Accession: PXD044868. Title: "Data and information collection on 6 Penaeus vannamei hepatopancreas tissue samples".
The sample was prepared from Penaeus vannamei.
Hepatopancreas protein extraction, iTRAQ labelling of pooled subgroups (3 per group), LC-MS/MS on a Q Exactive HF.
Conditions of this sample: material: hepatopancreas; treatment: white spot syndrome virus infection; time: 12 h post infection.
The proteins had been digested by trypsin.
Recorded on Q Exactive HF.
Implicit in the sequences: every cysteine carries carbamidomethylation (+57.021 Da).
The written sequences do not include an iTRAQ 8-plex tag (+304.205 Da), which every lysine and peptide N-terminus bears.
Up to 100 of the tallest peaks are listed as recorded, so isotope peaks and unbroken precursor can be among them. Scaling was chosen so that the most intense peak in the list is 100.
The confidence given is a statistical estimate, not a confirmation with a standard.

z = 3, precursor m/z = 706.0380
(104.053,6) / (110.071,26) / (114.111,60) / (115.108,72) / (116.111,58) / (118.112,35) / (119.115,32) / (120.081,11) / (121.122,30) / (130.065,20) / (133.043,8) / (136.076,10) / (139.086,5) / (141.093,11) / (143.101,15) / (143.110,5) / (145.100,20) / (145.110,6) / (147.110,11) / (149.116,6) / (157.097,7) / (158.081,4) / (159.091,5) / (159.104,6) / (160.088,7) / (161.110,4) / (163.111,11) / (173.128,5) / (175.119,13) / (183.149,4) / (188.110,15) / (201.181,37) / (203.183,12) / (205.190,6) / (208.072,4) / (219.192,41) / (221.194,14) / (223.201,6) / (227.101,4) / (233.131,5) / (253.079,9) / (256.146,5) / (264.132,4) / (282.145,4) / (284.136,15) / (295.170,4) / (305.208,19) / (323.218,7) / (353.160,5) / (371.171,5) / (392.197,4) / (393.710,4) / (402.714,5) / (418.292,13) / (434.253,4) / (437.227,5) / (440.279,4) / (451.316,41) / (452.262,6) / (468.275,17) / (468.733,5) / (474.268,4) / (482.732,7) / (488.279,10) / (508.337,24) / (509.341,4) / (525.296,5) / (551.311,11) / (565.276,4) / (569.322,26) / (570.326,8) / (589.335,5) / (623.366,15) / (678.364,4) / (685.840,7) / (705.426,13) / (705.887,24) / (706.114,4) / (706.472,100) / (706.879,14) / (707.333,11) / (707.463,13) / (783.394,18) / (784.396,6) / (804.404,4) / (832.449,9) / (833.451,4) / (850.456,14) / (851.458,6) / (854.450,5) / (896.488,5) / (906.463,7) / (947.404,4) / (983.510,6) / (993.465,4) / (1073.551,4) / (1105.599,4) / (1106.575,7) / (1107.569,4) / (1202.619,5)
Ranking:
* YTPPSPWSICDGK, 99%
Mods: only the fixed ones; Formula: C82[13C]14H146N22[15N]2O27S; Theoretical neutral mass: 2115.0920 Da; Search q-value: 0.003; Protein match: Putative laminin A chain (C7M84_011963, A0A423T016); Residues: 259-271; Organism: Penaeus vannamei; Order not shown by the fragments: P3-S5, P6-W7
Fragment matches: 114.111 [reporter] | 115.108 [reporter] | 116.111 [reporter] | 118.112 [reporter] | 119.115 [reporter] | 121.122 [reporter] | 133.043 [imm C(cam)] | 136.076 [imm Y] | 159.091 [imm W] | 264.132 [int. PPS-H2O] | 282.145 [int. PPS] | 353.160 [int. SPW-H2O] | 371.171 [int. SPW] | 392.197 [y4++] | 440.279 [a1] | 451.316 [y1] | 468.275 [b1] | 508.337 [y2] | 509.341 [y2 M+1] | 551.311 [b2-H2O] | 565.276 [int. PPSPW] | 569.322 [b2] | 570.326 [b2 M+1] | 623.366 [y3] | 783.394 [y4] | 784.396 [y4 M+1] | 832.449 [b5-H2O] | 833.451 [b5-H2O M+1] | 850.456 [b5] | 851.458 [b5 M+1] | 896.488 [y5] | 983.510 [y6] | 1202.619 [b8-H2O]